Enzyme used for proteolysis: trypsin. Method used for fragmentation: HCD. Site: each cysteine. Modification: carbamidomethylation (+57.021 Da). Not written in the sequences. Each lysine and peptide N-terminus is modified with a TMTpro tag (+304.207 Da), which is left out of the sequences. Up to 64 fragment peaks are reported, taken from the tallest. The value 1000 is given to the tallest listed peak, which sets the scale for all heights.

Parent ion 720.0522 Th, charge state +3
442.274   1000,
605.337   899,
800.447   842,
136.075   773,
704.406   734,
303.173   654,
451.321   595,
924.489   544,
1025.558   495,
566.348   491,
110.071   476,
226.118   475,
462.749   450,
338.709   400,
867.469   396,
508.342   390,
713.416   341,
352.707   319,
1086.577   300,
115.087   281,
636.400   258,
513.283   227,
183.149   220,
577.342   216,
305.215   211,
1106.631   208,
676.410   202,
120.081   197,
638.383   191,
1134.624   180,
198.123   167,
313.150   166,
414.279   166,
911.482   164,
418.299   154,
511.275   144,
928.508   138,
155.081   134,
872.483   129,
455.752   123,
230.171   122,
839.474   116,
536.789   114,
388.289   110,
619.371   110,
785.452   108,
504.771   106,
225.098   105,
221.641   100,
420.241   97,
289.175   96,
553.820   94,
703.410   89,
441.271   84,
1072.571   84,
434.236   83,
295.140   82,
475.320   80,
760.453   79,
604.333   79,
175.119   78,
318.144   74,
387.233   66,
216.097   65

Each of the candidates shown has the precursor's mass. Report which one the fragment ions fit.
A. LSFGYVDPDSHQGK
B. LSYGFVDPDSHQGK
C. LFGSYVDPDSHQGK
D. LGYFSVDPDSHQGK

The answer is D, LGYFSVDPDSHQGK.

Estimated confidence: 0.99
Explained peaks: 136.075 imm Y; 451.321 y1+; 110.071 imm H; 508.342 y2+; 1086.577 b7+; 636.400 y3+; 305.215 cleaved tag; 120.081 imm F; 638.383 b3+; 418.299 b1+; 872.483 b5+; 536.789 y7++; 619.371 y3-NH3+; 785.452 b4+; 1072.571 y7+; 475.320 b2+; 387.233 y4++